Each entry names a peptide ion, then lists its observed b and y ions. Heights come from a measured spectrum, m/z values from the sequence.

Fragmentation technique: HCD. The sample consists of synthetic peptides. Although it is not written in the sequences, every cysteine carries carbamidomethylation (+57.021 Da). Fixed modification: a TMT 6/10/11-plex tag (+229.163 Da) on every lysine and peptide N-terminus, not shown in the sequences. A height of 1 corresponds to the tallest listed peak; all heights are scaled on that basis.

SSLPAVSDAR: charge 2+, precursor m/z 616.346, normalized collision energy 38
m=175.119 i=0.14 "y1";
m=246.156 i=1.00 "y2";
m=317.202 i=0.07 "b1";
m=361.183 i=0.02 "y3";
m=404.234 i=0.18 "b2";
m=517.318 i=0.27 "b3";
m=614.371 i=0.02 "b4";
m=685.408 i=0.14 "b5";
m=715.373 i=0.11 "y7";
m=784.477 i=0.05 "b6";
m=828.457 i=0.02 "y8";
m=871.509 i=0.02 "b7";
m=915.489 i=0.03 "y9";
m=986.536 i=0.13 "b8";
m=1057.573 i=0.01 "b9"

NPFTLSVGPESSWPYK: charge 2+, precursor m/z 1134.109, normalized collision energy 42
m=344.213 i=1.00 "b1";
m=376.276 i=0.55 "y1";
m=441.266 i=0.22 "b2";
m=539.339 i=0.10 "y2";
m=588.334 i=0.26 "b3";
m=636.392 i=0.93 "y3";
m=689.382 i=0.30 "b4";
m=802.466 i=0.16 "b5";
m=822.471 i=0.12 "y4";
m=889.498 i=0.17 "b6";
m=909.503 i=0.02 "y5";
m=988.567 i=0.03 "b7";
m=996.535 i=0.03 "y6";
m=1045.588 i=0.03 "b8";
m=1279.652 i=0.02 "y9"

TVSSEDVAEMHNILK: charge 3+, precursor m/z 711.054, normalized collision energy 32
m=331.218 i=0.07 "b1";
m=376.276 i=0.65 "y1";
m=427.276 i=0.54 "y5 2+";
m=430.286 i=0.10 "b2";
m=489.360 i=0.91 "y2";
m=492.797 i=0.18 "y6 2+";
m=517.318 i=0.07 "b3";
m=557.318 i=0.07 "y7 2+";
m=592.837 i=0.08 "y8 2+";
m=602.444 i=0.52 "y3";
m=604.350 i=0.06 "b4";
m=642.371 i=0.18 "y9 2+";
m=708.337 i=0.38 "b11 2+";
m=716.487 i=1.00 "y4";
m=733.393 i=0.08 "b5";
m=764.406 i=0.03 "y11 2+";
m=765.359 i=0.72 "b12 2+";
m=821.901 i=0.32 "b13 2+";
m=848.420 i=0.73 "b6";
m=851.438 i=0.05 "y13 2+";
m=853.546 i=0.37 "y5";
m=878.443 i=0.09 "b14 2+";
m=900.972 i=0.04 "y14 2+";
m=947.488 i=0.29 "b7";
m=984.586 i=0.10 "y6";
m=1018.525 i=0.25 "b8";
m=1113.629 i=0.05 "y7";
m=1147.568 i=0.59 "b9";
m=1184.666 i=0.04 "y8";
m=1278.609 i=0.40 "b10"

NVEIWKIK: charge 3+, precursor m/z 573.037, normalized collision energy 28
m=344.213 i=0.49 "b1";
m=376.276 i=0.70 "y1";
m=423.812 i=0.33 "y3 2+";
m=443.282 i=0.27 "b2";
m=489.360 i=0.42 "y2";
m=516.852 i=0.44 "y4 2+";
m=614.876 i=1.00 "b6 2+";
m=637.915 i=0.65 "y6 2+";
m=671.418 i=0.66 "b7 2+";
m=685.408 i=0.32 "b4";
m=687.450 i=0.54 "y7 2+";
m=871.488 i=0.10 "b5"

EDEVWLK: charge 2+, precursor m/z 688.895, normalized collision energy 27
m=359.213 i=0.35 "b1";
m=376.276 i=0.79 "y1";
m=474.240 i=1.00 "b2";
m=489.360 i=0.35 "y2";
m=603.282 i=0.55 "b3";
m=675.439 i=0.70 "y3";
m=702.351 i=0.71 "b4";
m=774.508 i=0.43 "y4";
m=888.430 i=0.29 "b5";
m=903.550 i=0.55 "y5";
m=1001.514 i=0.33 "b6";
m=1018.577 i=0.19 "y6"

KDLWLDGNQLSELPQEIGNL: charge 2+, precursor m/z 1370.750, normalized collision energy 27
m=416.250 i=0.02 "y4";
m=545.293 i=0.03 "y5";
m=587.428 i=0.04 "b1";
m=702.455 i=0.11 "b2";
m=770.404 i=1.00 "y7";
m=815.539 i=0.04 "b3";
m=821.472 i=0.05 "b10 2+";
m=864.988 i=0.03 "b11 2+";
m=883.488 i=0.15 "y8";
m=929.509 i=0.14 "b12 2+";
m=986.051 i=0.36 "b13 2+";
m=1001.618 i=0.05 "b4";
m=1012.531 i=0.02 "y9";
m=1034.578 i=0.02 "b14 2+";
m=1098.607 i=0.09 "b15 2+";
m=1099.563 i=0.03 "y10";
m=1114.703 i=0.06 "b5";
m=1163.128 i=0.31 "b16 2+";
m=1212.647 i=0.01 "y11";
m=1219.670 i=0.33 "b17 2+";
m=1229.729 i=0.26 "b6";
m=1248.181 i=0.06 "b18 2+";
m=1286.751 i=0.01 "b7";
m=1305.202 i=0.09 "b19 2+";
m=1400.794 i=0.02 "b8";
m=1511.770 i=0.03 "y14";
m=1528.852 i=0.02 "b9";
m=1641.937 i=0.04 "b10";
m=1728.969 i=0.01 "b11";
m=1858.011 i=0.03 "b12";
m=1971.095 i=0.07 "b13"

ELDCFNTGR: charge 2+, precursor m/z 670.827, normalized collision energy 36
m=175.119 i=0.23 "y1";
m=232.140 i=0.06 "y2";
m=333.188 i=0.07 "y3";
m=359.213 i=0.40 "b1";
m=447.231 i=0.07 "y4";
m=472.297 i=0.13 "b2";
m=587.324 i=0.83 "b3";
m=594.299 i=0.08 "y5";
m=747.354 i=0.42 "b4";
m=754.330 i=1.00 "y6";
m=869.357 i=0.20 "y7";
m=894.423 i=0.24 "b5";
m=982.441 i=0.35 "y8";
m=1008.466 i=0.27 "b6";
m=1109.513 i=0.07 "b7";
m=1166.535 i=0.17 "b8"

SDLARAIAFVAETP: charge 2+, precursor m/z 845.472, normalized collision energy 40
m=116.071 i=0.71 "y1";
m=217.118 i=0.39 "y2";
m=317.202 i=0.07 "b1";
m=432.229 i=0.39 "b2";
m=478.790 i=0.12 "b7 2+";
m=514.309 i=0.34 "b8 2+";
m=545.313 i=0.09 "b3";
m=587.843 i=1.00 "b9 2+";
m=616.350 i=0.08 "b4";
m=637.377 i=0.90 "b10 2+";
m=672.896 i=0.80 "b11 2+";
m=737.417 i=0.83 "b12 2+";
m=772.451 i=0.06 "b5";
m=787.941 i=0.13 "b13 2+";
m=843.489 i=0.05 "b6";
m=956.573 i=0.05 "b7";
m=1027.610 i=0.11 "b8";
m=1174.678 i=0.19 "b9";
m=1258.715 i=0.07 "y12";
m=1273.747 i=0.09 "b10";
m=1344.784 i=0.08 "b11";
m=1373.742 i=0.04 "y13";
m=1473.826 i=0.09 "b12"

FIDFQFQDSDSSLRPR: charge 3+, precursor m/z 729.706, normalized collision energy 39
m=175.119 i=0.21 "y1";
m=214.640 i=0.02 "y3 2+";
m=271.182 i=0.02 "y4 2+";
m=272.172 i=0.27 "y2";
m=314.698 i=0.04 "y5 2+";
m=358.214 i=0.65 "y6 2+";
m=377.239 i=0.24 "b1";
m=415.728 i=0.03 "y7 2+";
m=459.244 i=0.42 "y8 2+";
m=490.323 i=0.19 "b2";
m=516.757 i=0.04 "y9 2+";
m=580.786 i=0.03 "y10 2+";
m=605.350 i=1.00 "b3";
m=654.321 i=0.05 "y11 2+";
m=715.421 i=0.14 "y6";
m=718.350 i=0.02 "y12 2+";
m=752.418 i=0.35 "b4";
m=791.884 i=0.24 "y13 2+";
m=830.448 i=0.03 "y7";
m=849.398 i=0.02 "y14 2+";
m=880.477 i=0.41 "b5";
m=905.940 i=0.04 "y15 2+";
m=917.480 i=0.11 "y8";
m=1006.999 i=0.06 "b15 2+";
m=1027.545 i=0.08 "b6";
m=1155.604 i=0.02 "b7";
m=1270.631 i=0.05 "b8";
m=1472.690 i=0.04 "b10"

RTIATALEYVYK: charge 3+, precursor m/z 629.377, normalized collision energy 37
m=244.163 i=0.01 "b2 2+";
m=270.173 i=0.02 "y2 2+";
m=336.224 i=0.02 "b4 2+";
m=376.276 i=0.39 "y1";
m=386.748 i=0.11 "b5 2+";
m=422.266 i=0.33 "b6 2+";
m=478.808 i=0.30 "b7 2+";
m=539.339 i=1.00 "y2";
m=543.329 i=0.89 "b8 2+";
m=624.861 i=0.26 "b9 2+";
m=638.407 i=0.34 "y3";
m=671.440 i=0.02 "b4";
m=674.395 i=0.06 "b10 2+";
m=772.488 i=0.04 "b5";
m=801.471 i=0.21 "y4";
m=843.525 i=0.12 "b6";
m=930.513 i=0.09 "y5";
m=956.609 i=0.06 "b7";
m=1043.597 i=0.02 "y6";
m=1085.652 i=0.16 "b8";
m=1248.715 i=0.03 "b9"

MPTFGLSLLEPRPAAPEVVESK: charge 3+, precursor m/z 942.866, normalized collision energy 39
m=361.211 i=1.00 "b1";
m=376.276 i=0.17 "y1";
m=458.263 i=0.03 "b2";
m=463.308 i=0.31 "y2";
m=508.795 i=0.02 "y7 2+";
m=559.311 i=0.08 "b3";
m=592.350 i=0.15 "y3";
m=628.358 i=0.02 "y10 2+";
m=691.419 i=0.11 "y4";
m=706.380 i=0.07 "b4";
m=754.935 i=0.79 "y12 2+";
m=763.401 i=0.09 "b5";
m=786.445 i=0.05 "b12 2+";
m=790.487 i=0.07 "y5";
m=819.457 i=0.02 "y13 2+";
m=875.999 i=0.03 "y14 2+";
m=876.485 i=0.08 "b6";
m=906.008 i=0.01 "b15 2+";
m=919.530 i=0.02 "y6";
m=932.541 i=0.03 "y15 2+";
m=963.517 i=0.08 "b7";
m=976.057 i=0.07 "y16 2+";
m=1016.583 i=0.15 "y7";
m=1019.056 i=0.03 "b17 2+";
m=1032.599 i=0.02 "y17 2+";
m=1061.109 i=0.06 "y18 2+";
m=1068.590 i=0.02 "b18 2+";
m=1076.601 i=0.07 "b8";
m=1087.620 i=0.04 "y8";
m=1134.644 i=0.05 "y19 2+";
m=1182.645 i=0.03 "b20 2+";
m=1185.167 i=0.03 "y20 2+";
m=1189.685 i=0.06 "b9";
m=1233.694 i=0.43 "y21 2+";
m=1255.710 i=0.12 "y10";
m=1318.728 i=0.13 "b10";
m=1508.863 i=0.04 "y12"